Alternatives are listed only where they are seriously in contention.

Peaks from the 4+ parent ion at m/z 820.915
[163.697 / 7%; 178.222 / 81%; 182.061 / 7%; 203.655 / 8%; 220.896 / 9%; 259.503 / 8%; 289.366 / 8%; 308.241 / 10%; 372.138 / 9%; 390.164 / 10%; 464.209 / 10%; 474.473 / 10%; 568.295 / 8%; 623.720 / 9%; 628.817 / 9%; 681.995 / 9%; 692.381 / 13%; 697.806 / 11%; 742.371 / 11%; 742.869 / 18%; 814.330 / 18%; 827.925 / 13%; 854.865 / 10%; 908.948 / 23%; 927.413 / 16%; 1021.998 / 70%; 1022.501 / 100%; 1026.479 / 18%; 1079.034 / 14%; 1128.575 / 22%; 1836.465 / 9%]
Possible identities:
#1 QAADQNADLVVLPEYAVFTVPTMDDRFVR [fairly confident]
Mods: none
Monoisotopic mass: 3279.6234 Da
Bond coverage: 7 of 28
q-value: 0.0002
From protein: Nitrilase/cyanide hydratase and apolipoprotein N-acyltransferase (MSMEG_3347, A0QXL6)
Residues: 29-57
Observed mass: 3279.631 Da
Order taken from the database: Q1-D8, V11-L12, P13-E14, Y15-V17, F18-D24, D25-R29
Fragment ions:
mz,ion
1022.501,y17++ iso1
1021.998,y17++
908.948,y15++
742.869,y12++ iso1
814.330,b8
1026.479,b10
927.413,b9
692.381,y5
742.371,y12++
390.164,int. PEY

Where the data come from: The analysed material came from Mycolicibacterium smegmatis. Recorded for this sample: material: cells; genotype: wild type (untagged); time: stationary phase (24 h); medium: Middlebrook 7H9 with 0.2% glycerol and 0.05% Tween 80; extract: anti-FLAG immunoprecipitation eluate. Proteolytic enzyme: trypsin. Fragmentation: HCD; instrument: Orbitrap Fusion Lumos.